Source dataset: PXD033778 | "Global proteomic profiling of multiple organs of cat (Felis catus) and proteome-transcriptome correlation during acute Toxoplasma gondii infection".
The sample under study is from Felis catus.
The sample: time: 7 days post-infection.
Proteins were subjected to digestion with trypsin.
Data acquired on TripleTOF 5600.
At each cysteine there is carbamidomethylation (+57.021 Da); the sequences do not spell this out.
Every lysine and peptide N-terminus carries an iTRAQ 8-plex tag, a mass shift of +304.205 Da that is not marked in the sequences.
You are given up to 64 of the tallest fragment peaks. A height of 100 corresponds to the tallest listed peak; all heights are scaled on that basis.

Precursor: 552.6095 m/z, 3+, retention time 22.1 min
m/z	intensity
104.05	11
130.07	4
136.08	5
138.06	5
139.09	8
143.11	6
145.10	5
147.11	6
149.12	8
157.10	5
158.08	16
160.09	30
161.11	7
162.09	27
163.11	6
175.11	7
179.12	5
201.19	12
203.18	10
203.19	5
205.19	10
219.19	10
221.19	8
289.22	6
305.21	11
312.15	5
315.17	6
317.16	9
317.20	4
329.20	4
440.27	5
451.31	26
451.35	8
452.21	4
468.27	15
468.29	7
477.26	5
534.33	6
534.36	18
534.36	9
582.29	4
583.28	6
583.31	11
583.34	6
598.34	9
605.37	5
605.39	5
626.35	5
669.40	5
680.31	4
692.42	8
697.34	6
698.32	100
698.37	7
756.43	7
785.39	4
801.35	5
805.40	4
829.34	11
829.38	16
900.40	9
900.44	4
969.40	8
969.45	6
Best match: YDDM(ox)AAAM(ox)K [high, 99%]
Theoretical neutral mass: 1654.8156 Da | Backbone bonds with an ion: 6 of 8 | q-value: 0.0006 | Order not shown by the fragments: M4-A6
Peaks accounted for:
  451.31 y1
  598.34 y2
  669.40 y3
  468.27 b1
  583.31 b2
  698.32 b3
  605.39 y3-CH4SO
  680.31 b3-H2O
  104.05 imm. M
  136.08 imm. Y